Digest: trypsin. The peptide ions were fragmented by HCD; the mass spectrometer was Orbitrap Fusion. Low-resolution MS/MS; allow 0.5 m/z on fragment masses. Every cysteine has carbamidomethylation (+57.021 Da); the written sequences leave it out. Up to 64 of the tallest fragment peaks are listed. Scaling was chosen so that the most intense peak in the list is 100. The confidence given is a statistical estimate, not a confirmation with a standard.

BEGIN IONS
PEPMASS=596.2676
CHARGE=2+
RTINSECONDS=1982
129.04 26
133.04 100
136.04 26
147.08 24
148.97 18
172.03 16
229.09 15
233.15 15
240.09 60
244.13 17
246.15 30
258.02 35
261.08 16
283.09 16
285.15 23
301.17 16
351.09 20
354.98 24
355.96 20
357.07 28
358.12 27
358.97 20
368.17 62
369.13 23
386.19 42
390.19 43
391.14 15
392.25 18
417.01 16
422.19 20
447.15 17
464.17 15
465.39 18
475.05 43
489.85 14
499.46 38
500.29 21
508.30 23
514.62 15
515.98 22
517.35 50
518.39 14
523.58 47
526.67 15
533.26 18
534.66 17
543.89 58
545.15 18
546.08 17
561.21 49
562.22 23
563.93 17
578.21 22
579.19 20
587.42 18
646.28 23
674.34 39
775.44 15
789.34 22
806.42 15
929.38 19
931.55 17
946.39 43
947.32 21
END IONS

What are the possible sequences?
  EQQPYEGNIN	99%

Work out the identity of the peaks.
[(133.04, "y(1)"), (246.15, "y(2)"), (806.42, "y(7)"), (258.02, "b(2)"), (386.19, "b(3)"), (646.28, "b(5)"), (775.44, "b(6)"), (946.39, "b(8)"), (229.09, "y(2)-NH3"), (789.34, "y(7)-NH3"), (240.09, "b(2)-H2O"), (368.17, "b(3)-H2O"), (929.38, "b(8)-NH3"), (587.42, "precursor-H2O^2"), (136.04, "imm Y"), (947.32, "b(8)+i")]